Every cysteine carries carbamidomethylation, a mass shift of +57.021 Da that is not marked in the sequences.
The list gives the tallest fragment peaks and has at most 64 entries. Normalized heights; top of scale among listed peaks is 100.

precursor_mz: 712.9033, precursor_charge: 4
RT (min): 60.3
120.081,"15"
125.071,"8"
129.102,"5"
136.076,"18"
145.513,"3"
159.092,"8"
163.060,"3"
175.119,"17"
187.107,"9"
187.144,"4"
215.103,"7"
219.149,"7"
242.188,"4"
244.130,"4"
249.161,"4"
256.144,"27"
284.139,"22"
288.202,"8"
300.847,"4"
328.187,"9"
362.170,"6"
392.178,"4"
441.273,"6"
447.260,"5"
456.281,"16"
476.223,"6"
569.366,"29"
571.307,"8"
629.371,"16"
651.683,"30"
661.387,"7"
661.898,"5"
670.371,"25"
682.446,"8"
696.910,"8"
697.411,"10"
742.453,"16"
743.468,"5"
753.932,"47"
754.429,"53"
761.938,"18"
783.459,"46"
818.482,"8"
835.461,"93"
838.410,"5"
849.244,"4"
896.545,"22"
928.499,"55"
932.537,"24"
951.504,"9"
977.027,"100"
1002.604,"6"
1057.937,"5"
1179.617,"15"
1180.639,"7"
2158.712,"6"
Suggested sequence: DVLKDVLLPWYNAYRFLIQNVLR - very high
Molecular formula: C136H210N34O33; Calculated monoisotopic mass: 2847.5800 Da; Explained intensity: 78%; Bond coverage: 17 of 22; Protein: Isoleucine--tRNA ligase, cytoplasmic (IARS1, P41252); Location: 647-669; Protein's organism: Homo sapiens; Measured neutral mass: 2847.584 Da
Ion assignments:
120.081,"15" (immonium F)
125.071,"8" (unknown)
129.102,"5" (unknown)
136.076,"18" (immonium Y)
145.513,"3" (unknown)
159.092,"8" (immonium W)
163.060,"3" (unknown)
175.119,"17" (y1)
187.107,"9" (a2)
187.144,"4" (unknown)
215.103,"7" (b2)
219.149,"7" (unknown)
242.188,"4" (internal LK)
244.130,"4" (internal KD)
249.161,"4" (unknown)
256.144,"27" (internal PW-CO)
284.139,"22" (internal PW)
288.202,"8" (y2)
300.847,"4" (unknown)
328.187,"9" (b3)
362.170,"6" (unknown)
392.178,"4" (unknown)
441.273,"6" (internal DVLL)
447.260,"5" (unknown)
456.281,"16" (b4)
476.223,"6" (unknown)
569.366,"29" (unknown)
571.307,"8" (b5)
629.371,"16" (y5)
651.683,"30" (y15 3+)
661.387,"7" (y10 2+)
661.898,"5" (unknown)
670.371,"25" (b6)
682.446,"8" (unknown)
696.910,"8" (y11 2+)
697.411,"10" (y11 2+ isotope)
742.453,"16" (y6)
743.468,"5" (unknown)
753.932,"47" (y12 2+)
754.429,"53" (y12 2+ isotope)
761.938,"18" (unknown)
783.459,"46" (b7)
818.482,"8" (unknown)
835.461,"93" (y13 2+)
838.410,"5" (unknown)
849.244,"4" (unknown)
896.545,"22" (b8)
928.499,"55" (y14 2+)
932.537,"24" (unknown)
951.504,"9" (unknown)
977.027,"100" (y15 2+)
1002.604,"6" (y8)
1057.937,"5" (unknown)
1179.617,"15" (unknown)
1180.639,"7" (unknown)
2158.712,"6" (unknown)

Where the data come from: Species sampled: Homo sapiens. Digest: trypsin. Fragmentation = HCD.